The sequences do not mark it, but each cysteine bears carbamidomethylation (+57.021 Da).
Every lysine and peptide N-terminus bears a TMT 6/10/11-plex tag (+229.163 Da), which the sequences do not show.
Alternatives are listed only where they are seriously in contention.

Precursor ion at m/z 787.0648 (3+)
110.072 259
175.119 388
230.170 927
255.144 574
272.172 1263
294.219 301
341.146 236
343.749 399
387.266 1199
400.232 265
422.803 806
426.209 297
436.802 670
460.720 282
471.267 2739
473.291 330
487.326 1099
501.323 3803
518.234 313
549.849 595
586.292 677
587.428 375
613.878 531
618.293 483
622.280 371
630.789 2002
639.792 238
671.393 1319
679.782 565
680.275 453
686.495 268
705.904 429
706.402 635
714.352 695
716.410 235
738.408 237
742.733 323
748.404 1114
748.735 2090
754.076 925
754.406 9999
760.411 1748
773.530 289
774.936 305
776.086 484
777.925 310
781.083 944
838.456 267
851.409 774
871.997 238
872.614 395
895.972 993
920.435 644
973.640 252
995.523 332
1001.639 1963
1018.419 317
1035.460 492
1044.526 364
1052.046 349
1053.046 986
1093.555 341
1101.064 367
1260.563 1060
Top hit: KVSVEPQDS[+79.9663]HQDAQPR
How sure: firm, 99%
Calculated monoisotopic mass: 2358.1735 Da
Error: -0.4 ppm
Matched intensity: 72%
Bonds covered: 15 of 15
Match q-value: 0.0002
Species: Mus musculus
Neutral mass: 2358.173 Da
Peak assignments: 110.072 (imm(H)) | 175.119 (y1) | 230.170 (intact tag) | 255.144 (y2-NH3) | 272.172 (y2) | 294.219 (b1²⁺) | 341.146 (int PQD) | 343.749 (b2²⁺) | 387.266 (b3²⁺) | 400.232 (y3) | 426.209 (y7²⁺) | 436.802 (b4²⁺) | 460.720 (y8-H3PO4²⁺) | 471.267 (y4) | 501.323 (b5²⁺) | 518.234 (y9-H3PO4²⁺) | 549.849 (b6²⁺) | 586.292 (y5) | 587.428 (b1) | 613.878 (b7²⁺) | 630.789 (y11-H3PO4²⁺) | 671.393 (b8²⁺) | 679.782 (y11²⁺) | 686.495 (b2) | 705.904 (b9-H3PO4²⁺) | 706.402 (b9-H3PO4²⁺ 13C) | 714.352 (y6) | 754.406 (p-H3PO4³⁺) | 773.530 (b3) | 838.456 (b11-H3PO4²⁺) | 851.409 (y7) | 895.972 (b12-H3PO4²⁺) | 920.435 (y8-H3PO4) | 973.640 (a5) | 995.523 (b14-H3PO4²⁺) | 1001.639 (b5) | 1018.419 (y8) | 1035.460 (y9-H3PO4) | 1260.563 (y11-H3PO4)

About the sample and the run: The sample comes from Mus musculus. Conditions of this sample: material: liver; extract: phosphopeptides (IMAC enrichment). Digestion was done with trypsin. Recorded with HCD fragmentation (instrument: Q Exactive Plus).